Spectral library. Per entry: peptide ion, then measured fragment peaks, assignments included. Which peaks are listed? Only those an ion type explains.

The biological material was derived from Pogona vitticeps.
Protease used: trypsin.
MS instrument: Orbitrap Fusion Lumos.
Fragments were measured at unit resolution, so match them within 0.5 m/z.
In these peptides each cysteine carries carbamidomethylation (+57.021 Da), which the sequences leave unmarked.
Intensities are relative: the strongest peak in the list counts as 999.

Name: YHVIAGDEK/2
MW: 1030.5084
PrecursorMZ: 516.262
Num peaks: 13
258.1 187 y2-H2O
273.2 130 a2
276.2 194 y2
301.2 729 b2
400.2 371 b3
434.9 446 y8^2+
448.2 211 y4
501.3 109 y5-H2O
513.4 140 b4
519.3 203 y5
632.4 453 y6
731.4 999 y7
756.5 229 b7
ID confidence: 99%

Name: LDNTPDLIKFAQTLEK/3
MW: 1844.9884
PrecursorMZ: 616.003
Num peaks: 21
229.2 166 b2
276.2 59 y2
326.2 101 b3-NH3
343.3 50 b3
389.3 47 y3
490.5 76 y4
596.2 117 y10^2+
653.6 103 y11^2+
689.5 174 y6
702.2 999 y12^2+
743.4 50 y13-H2O^2+
752.6 342 y13^2+
809.7 631 y14^2+
836.5 310 y7
858.3 294 y15-H2O^2+ or y15-NH3^2+
867.2 942 y15^2+
964.6 319 y8
1077.6 150 y9
1190.7 69 y10
1305.7 73 y11
1402.8 283 y12
ID confidence: 99%

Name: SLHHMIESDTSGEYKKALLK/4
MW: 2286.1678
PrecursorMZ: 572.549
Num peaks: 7
475.2 355 b4
568.3 756 prec-H2O^4+
615.4 293 b16^3+
668.4 281 y12-NH3^2+ or y12-H2O^2+
720.3 652 y13^2+
785.2 999 y14^2+
794.6 292 b14^2+
ID confidence: 99%

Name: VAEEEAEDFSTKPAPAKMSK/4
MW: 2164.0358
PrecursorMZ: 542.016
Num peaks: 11
171.2 349 b2
554.7 523 b10^2+
573.5 323 y11^2+
647.1 588 y12^2+
704.6 999 y13^2+
732.5 275 y7
769.0 746 y14^2+
804.6 871 y15^2+
829.5 657 y8
869.2 709 y16^2+
933.6 750 y17^2+
ID confidence: 99%